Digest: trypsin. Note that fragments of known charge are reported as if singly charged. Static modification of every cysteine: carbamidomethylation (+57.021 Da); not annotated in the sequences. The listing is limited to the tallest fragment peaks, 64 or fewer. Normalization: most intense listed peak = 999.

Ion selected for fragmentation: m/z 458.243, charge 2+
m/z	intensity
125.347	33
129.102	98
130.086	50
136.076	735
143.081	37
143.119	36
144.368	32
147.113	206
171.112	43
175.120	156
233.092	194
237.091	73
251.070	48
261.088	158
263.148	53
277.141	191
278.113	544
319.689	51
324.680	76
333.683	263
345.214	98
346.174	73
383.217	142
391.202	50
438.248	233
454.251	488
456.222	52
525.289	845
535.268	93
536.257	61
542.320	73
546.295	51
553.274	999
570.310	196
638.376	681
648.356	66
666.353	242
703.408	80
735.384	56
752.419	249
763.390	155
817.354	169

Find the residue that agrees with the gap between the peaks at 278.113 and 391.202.
The gap equals 113.089 and corresponds to leucine or isoleucine (L/I), which has a residue mass of 113.084.

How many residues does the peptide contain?
The peptide is 8 residues long.

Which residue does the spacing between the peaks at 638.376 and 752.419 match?
Gap of 114.043 observed, consistent with residue mass 114.043 for asparagine (N).

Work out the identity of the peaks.
175.120 = y1, 383.217 = y3, 454.251 = y4, 525.289 = y5, 263.148 = y5(2+), 638.376 = y6, 319.689 = y6(2+), 752.419 = y7, 278.113 = b2, 391.202 = b3, 735.384 = y7-NH3, 261.088 = b2-NH3, 143.081 = internal AA, 136.076 = Y immonium

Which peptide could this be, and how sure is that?
YNLAAHAR
ID confidence: 99%

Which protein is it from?
Zinc finger protein 254-like (LOC113493017, A0A7E5VE95, Trichoplusia ni), residues 463 to 470.

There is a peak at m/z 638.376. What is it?
What appears at m/z 638.376 is y6, namely the last 6 residues (LAAHAR), charge 1+.

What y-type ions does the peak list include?
y1, y3, y4, y5, y6 and y7.

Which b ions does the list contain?
b2 and b3.